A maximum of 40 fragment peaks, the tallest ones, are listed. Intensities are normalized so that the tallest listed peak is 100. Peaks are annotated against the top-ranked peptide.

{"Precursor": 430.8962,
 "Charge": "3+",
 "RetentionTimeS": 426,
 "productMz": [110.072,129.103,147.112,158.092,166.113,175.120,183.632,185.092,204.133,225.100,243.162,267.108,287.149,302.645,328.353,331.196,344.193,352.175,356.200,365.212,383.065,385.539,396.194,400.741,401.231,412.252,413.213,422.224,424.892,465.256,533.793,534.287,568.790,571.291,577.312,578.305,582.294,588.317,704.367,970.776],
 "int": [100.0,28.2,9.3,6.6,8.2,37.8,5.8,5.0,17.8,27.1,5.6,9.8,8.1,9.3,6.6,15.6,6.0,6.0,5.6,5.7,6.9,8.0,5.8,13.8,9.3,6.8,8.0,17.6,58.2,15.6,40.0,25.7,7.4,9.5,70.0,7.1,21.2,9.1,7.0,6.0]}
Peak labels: 175.120: y1, 166.113: y2 2+, 588.317: y5, 344.193: y6 2+, 400.741: y7 2+, 465.256: y8 2+, 533.793: y9 2+, 577.312: y10 2+, 225.100: b2, 302.645: b5 2+, 352.175: b6 2+, 158.092: y1-NH3, 571.291: y5-NH3, 568.790: y10-NH3 2+, 424.892: precursor-H2O 3+, 267.108: internal HE, 110.072: imm H
Top candidate: HSHEIVAGERR - 0.99
Modified residues: none; Precursor mass error: +6.1 ppm; Matched intensity: 64%; Cleavages seen: 8 of 10; From protein: Chromosome partitioning protein ParB (C3Y92_00075, A0A4P6HF54); Position in protein: 80-90; Stretches of unproven order: A7-E9

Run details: Conditions of this sample: material: cells; genotype: wild type; treatment: electron donor: methanol; dose: 20 mM; medium: sulfate basal medium with cobalt and vitamin B12; time: mid-exponential phase. The proteins were cleaved with trypsin. For these measurements the instrument was Orbitrap Exploris 480 and fragmentation was done by HCD.